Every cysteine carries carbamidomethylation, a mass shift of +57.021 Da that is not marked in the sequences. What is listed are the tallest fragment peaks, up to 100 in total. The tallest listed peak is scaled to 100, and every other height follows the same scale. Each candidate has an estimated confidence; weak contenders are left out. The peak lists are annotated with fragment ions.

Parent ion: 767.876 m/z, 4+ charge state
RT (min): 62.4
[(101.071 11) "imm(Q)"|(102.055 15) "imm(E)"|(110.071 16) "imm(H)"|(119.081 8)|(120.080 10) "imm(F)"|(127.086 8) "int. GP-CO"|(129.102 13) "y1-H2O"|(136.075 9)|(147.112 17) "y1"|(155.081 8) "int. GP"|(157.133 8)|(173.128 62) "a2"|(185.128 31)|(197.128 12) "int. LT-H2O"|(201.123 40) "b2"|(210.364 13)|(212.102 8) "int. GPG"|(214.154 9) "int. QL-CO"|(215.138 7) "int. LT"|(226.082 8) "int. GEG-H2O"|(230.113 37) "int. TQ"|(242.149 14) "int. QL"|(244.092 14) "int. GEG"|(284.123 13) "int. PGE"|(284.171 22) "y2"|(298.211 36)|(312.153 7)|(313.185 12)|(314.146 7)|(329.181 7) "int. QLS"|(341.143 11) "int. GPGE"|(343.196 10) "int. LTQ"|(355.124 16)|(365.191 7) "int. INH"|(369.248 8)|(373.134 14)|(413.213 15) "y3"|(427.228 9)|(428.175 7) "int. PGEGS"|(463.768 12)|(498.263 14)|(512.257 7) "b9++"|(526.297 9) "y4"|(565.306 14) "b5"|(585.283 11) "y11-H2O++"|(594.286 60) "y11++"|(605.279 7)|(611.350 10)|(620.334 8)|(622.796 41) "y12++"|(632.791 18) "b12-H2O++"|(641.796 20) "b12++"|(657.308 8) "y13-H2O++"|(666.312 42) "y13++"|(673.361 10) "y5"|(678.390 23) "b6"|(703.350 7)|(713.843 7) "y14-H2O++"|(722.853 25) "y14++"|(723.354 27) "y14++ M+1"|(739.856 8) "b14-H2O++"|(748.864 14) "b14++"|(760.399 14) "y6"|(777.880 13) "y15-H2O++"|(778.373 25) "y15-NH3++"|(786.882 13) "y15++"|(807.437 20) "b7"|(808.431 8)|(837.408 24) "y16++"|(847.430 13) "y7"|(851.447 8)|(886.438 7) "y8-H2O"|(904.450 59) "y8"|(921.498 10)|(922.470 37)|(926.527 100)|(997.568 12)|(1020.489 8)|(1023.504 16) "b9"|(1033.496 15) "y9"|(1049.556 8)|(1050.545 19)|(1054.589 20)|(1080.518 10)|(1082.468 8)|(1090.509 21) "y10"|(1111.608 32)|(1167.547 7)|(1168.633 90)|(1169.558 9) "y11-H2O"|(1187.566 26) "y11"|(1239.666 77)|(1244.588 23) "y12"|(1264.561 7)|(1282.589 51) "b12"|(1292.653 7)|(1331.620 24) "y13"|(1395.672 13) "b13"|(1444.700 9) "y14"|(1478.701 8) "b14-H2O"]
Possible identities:
1) SLINHIEDTGSDLTQLSGPGEGSSFIEHK (prob. 99%)
Modifications: none
Molecular formula: C131H206N36O49
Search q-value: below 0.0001
Measured neutral mass: 3067.475 Da

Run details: The sample was sourced from Actinia fragacea. Recorded for this sample: material: nematocysts; extract: SDT buffer protein extract, trypsin digest. enzyme=trypsin. Acquisition instrument: Q Exactive HF.